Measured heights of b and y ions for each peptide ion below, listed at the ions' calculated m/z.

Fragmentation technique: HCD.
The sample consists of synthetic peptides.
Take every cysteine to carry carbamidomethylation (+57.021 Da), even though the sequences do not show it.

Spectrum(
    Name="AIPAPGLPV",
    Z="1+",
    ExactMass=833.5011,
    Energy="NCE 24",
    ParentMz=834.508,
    data=[(215.139, 8, "y2"), (282.181, 2, "b3"), (353.218, 5, "b4"), (482.297, 78, "y5"), (507.293, 13, "b6"), (553.334, 1, "y6"), (620.377, 100, "b7"), (650.387, 97, "y7"), (717.429, 1, "b8")]
)

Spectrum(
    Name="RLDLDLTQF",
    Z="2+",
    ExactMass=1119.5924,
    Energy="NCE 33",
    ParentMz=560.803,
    data=[(166.086, 34, "y1"), (270.192, 2, "b2"), (294.145, 8, "y2"), (385.219, 9, "b3"), (414.235, 7, "b7²⁺"), (498.303, 9, "b4"), (613.330, 100, "b5"), (726.414, 56, "b6"), (827.462, 28, "b7"), (955.521, 22, "b8")]
)

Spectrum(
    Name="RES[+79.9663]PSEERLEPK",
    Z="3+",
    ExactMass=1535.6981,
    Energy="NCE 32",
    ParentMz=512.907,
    data=[(147.113, 14, "y1"), (244.166, 100, "y2"), (286.151, 18, "b2"), (319.121, 1, "b5²⁺"), (321.700, 2, "y5²⁺"), (386.222, 17, "y6²⁺"), (450.743, 1, "y7²⁺"), (453.149, 7, "b3"), (526.214, 12, "b8²⁺"), (542.785, 34, "y9²⁺"), (582.756, 10, "b9²⁺"), (626.284, 1, "y10²⁺"), (647.277, 95, "b10²⁺"), (695.804, 4, "b11²⁺"), (766.277, 5, "b6"), (771.436, 3, "y6"), (895.319, 1, "b7"), (900.479, 4, "y7"), (987.511, 3, "y8")]
)

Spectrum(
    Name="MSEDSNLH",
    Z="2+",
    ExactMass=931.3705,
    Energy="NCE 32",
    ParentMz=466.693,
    data=[(156.077, 100, "y1"), (219.080, 24, "b2"), (269.161, 33, "y2"), (383.204, 11, "y3"), (470.236, 31, "y4"), (585.263, 41, "y5"), (714.305, 37, "y6"), (801.337, 85, "y7")]
)

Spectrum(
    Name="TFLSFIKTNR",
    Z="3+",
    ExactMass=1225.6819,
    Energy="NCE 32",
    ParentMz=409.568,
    data=[(175.119, 12, "y1"), (249.123, 15, "b2"), (259.656, 6, "y4²⁺"), (289.162, 6, "y2"), (316.198, 14, "y5²⁺"), (389.732, 29, "y6²⁺"), (390.210, 45, "y3"), (433.248, 68, "y7²⁺"), (489.790, 40, "y8²⁺"), (518.305, 100, "y4"), (563.324, 8, "y9²⁺"), (631.389, 62, "y5"), (778.457, 28, "y6"), (865.489, 43, "y7"), (978.573, 2, "y8")]
)

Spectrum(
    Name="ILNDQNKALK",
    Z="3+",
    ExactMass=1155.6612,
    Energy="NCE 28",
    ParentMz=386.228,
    data=[(147.113, 52, "y1"), (227.175, 15, "b2"), (260.197, 18, "y2"), (331.234, 16, "y3"), (351.219, 6, "y6²⁺"), (408.732, 25, "y7²⁺"), (413.725, 5, "b7²⁺"), (459.329, 7, "y4"), (465.754, 100, "y8²⁺"), (505.785, 4, "b9²⁺"), (522.296, 84, "y9²⁺"), (573.372, 20, "y5"), (701.430, 20, "y6"), (816.457, 48, "y7"), (826.442, 7, "b7"), (897.479, 11, "b8"), (930.500, 23, "y8")]
)

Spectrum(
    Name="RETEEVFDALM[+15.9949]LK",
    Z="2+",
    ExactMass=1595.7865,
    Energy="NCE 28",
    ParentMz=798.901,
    data=[(147.113, 38, "y1"), (260.197, 62, "y2"), (407.232, 38, "y3"), (503.727, 23, "b8²⁺"), (516.241, 15, "b4"), (520.316, 15, "y4"), (539.246, 54, "b9²⁺"), (591.353, 77, "y5"), (595.788, 38, "b10²⁺"), (645.284, 15, "b5"), (669.306, 23, "b11²⁺"), (706.380, 8, "y6"), (725.848, 8, "b12²⁺"), (744.352, 31, "b6"), (891.421, 15, "b7"), (1006.448, 100, "b8"), (1077.485, 54, "b9"), (1190.569, 46, "b10"), (1337.604, 38, "b11"), (1450.688, 15, "b12")]
)

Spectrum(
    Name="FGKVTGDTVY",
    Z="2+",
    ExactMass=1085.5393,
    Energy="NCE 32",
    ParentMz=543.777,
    data=[(182.081, 100, "y1"), (205.097, 2, "b2"), (281.150, 11, "y2"), (333.192, 9, "b3"), (353.182, 3, "b7²⁺"), (403.706, 12, "b8²⁺"), (432.261, 20, "b4"), (533.308, 14, "b5"), (590.330, 7, "b6"), (705.357, 25, "b7"), (806.404, 73, "b8"), (905.473, 17, "b9"), (939.478, 2, "y9")]
)

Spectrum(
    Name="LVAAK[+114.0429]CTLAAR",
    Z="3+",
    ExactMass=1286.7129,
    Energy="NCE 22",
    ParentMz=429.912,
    data=[(175.119, 4, "y1"), (213.160, 22, "b2"), (246.156, 4, "y2"), (284.197, 3, "b3"), (317.193, 15, "y3"), (346.181, 1, "y6²⁺"), (430.277, 12, "y4"), (467.250, 22, "y7²⁺"), (502.769, 15, "y8²⁺"), (531.325, 10, "y5"), (538.287, 100, "y9²⁺"), (587.822, 18, "y10²⁺"), (691.356, 19, "y6"), (858.450, 1, "b7"), (933.493, 2, "y7")]
)

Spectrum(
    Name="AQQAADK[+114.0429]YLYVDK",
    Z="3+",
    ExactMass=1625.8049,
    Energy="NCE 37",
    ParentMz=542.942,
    data=[(147.113, 36, "y1"), (200.103, 52, "b2"), (262.140, 100, "y2"), (328.162, 13, "b3"), (361.208, 50, "y3"), (399.199, 6, "b4"), (470.236, 3, "b5"), (521.782, 1, "y7²⁺"), (524.271, 76, "y4"), (579.295, 2, "y8²⁺"), (585.263, 3, "b6"), (637.356, 44, "y5"), (683.344, 2, "b11²⁺"), (800.419, 38, "y6"), (1042.557, 5, "y7"), (1157.584, 5, "y8"), (1228.621, 3, "y9"), (1299.658, 1, "y10")]
)

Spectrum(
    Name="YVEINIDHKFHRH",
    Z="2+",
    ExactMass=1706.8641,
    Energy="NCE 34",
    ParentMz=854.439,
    data=[(156.077, 30, "y1"), (263.139, 100, "b2"), (312.178, 27, "y2"), (392.182, 90, "b3"), (431.233, 19, "y6²⁺"), (449.237, 30, "y3"), (505.266, 11, "b4"), (545.289, 7, "y8²⁺"), (596.305, 41, "y4"), (602.310, 19, "y9²⁺"), (619.309, 10, "b5"), (658.852, 16, "y10²⁺"), (723.373, 19, "y11²⁺"), (724.400, 63, "y5"), (776.905, 13, "b12²⁺"), (861.459, 91, "y6"), (976.486, 47, "y7"), (1089.570, 24, "y8"), (1112.573, 6, "b9"), (1203.613, 48, "y9"), (1259.642, 6, "b10"), (1316.697, 15, "y10"), (1445.740, 24, "y11")]
)

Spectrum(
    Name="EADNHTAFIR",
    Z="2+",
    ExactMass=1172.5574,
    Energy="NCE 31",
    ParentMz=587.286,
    data=[(175.119, 37, "y1"), (201.087, 7, "b2"), (288.203, 9, "y2"), (316.114, 5, "b3"), (372.711, 29, "y6²⁺"), (429.733, 31, "y7²⁺"), (430.157, 3, "b4"), (435.271, 21, "y3"), (487.246, 26, "y8²⁺"), (506.309, 46, "y4"), (522.765, 32, "y9²⁺"), (567.216, 11, "b5"), (607.356, 100, "y5"), (668.263, 6, "b6"), (739.301, 3, "b7"), (744.415, 35, "y6"), (858.458, 13, "y7"), (886.369, 5, "b8"), (973.485, 18, "y8"), (999.453, 2, "b9"), (1044.522, 5, "y9")]
)

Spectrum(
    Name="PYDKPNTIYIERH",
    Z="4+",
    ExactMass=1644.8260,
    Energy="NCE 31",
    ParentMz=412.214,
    data=[(156.077, 100, "y1"), (156.593, 5, "y2²⁺"), (221.114, 2, "y3²⁺"), (261.123, 5, "b2"), (277.656, 9, "y4²⁺"), (312.178, 18, "y2"), (359.188, 14, "y5²⁺"), (376.150, 9, "b3"), (381.537, 2, "y9³⁺"), (408.698, 10, "b7²⁺"), (415.730, 2, "y6²⁺"), (441.220, 66, "y3"), (465.240, 8, "b8²⁺"), (466.253, 2, "y7²⁺"), (497.593, 2, "b12³⁺"), (504.245, 6, "b4"), (516.932, 2, "y12³⁺"), (523.275, 2, "y8²⁺"), (546.772, 4, "b9²⁺"), (554.305, 56, "y4"), (571.801, 12, "y9²⁺"), (635.849, 5, "y10²⁺"), (693.362, 4, "y11²⁺"), (715.341, 1, "b6"), (717.368, 74, "y5"), (816.389, 6, "b7"), (830.452, 8, "y6"), (929.473, 5, "b8"), (931.500, 4, "y7"), (1045.542, 2, "y8"), (1142.595, 2, "y9")]
)

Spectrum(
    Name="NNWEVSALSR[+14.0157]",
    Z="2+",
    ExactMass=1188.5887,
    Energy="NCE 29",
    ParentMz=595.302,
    data=[(189.135, 7, "y1"), (229.093, 45, "b2"), (276.167, 8, "y2"), (389.251, 8, "y3"), (415.172, 25, "b3"), (460.288, 16, "y4"), (481.259, 5, "y8²⁺"), (544.215, 10, "b4"), (547.320, 79, "y5"), (646.388, 79, "y6"), (775.431, 100, "y7"), (961.510, 69, "y8")]
)